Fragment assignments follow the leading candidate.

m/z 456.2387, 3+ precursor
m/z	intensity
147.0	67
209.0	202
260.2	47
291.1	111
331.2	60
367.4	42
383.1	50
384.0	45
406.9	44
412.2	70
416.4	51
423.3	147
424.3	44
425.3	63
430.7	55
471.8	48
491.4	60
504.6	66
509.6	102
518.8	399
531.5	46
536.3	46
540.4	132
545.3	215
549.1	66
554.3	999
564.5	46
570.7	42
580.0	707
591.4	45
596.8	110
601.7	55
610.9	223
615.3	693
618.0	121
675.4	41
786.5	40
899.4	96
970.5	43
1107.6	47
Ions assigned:
* 147.0 = y1 +K
* 260.2 = y2 +I
* 331.2 = y3 +A
* 531.5 = y5 +AE
* 786.5 = y8 +PSA
* 471.8 = y9(2+) +R
* 536.3 = y10(2+) +E
* 580.0 = y11(2+) +S
* 615.3 = y12(2+) +A
* 209.0 = b2 +HA
* 425.3 = b4 +SE
* 291.1 = b5(2+) +R
* 383.1 = b7(2+) +PS
* 518.8 = b10(2+) +AAE
* 1107.6 = b11 +A
* 554.3 = b11(2+)
* 610.9 = b12(2+) +I
* 509.6 = b10-H2O(2+)
* 545.3 = b11-H2O(2+)
* 601.7 = b12-H2O(2+)
Sequence: HASERPSAAEAIK, probability 0.99
Modified residues: none; Chemical formula: C57H95N19O20; Error: -4.2 ppm; Intensity explained: 76%; Backbone bonds with an ion: 10 of 12; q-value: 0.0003; Precursor neutral mass: 1365.694 Da; Order taken from the database: P6-S7, A9-E10

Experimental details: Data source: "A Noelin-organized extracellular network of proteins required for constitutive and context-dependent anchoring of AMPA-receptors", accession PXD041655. The study's record names Mus musculus and Rattus norvegicus. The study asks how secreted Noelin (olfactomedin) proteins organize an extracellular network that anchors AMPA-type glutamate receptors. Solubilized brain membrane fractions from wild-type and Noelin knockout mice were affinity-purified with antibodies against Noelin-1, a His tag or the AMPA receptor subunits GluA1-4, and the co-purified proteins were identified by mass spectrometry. The sample was digested using trypsin. Fragmented by CID. Expect fragment mass errors of up to 0.5 m/z.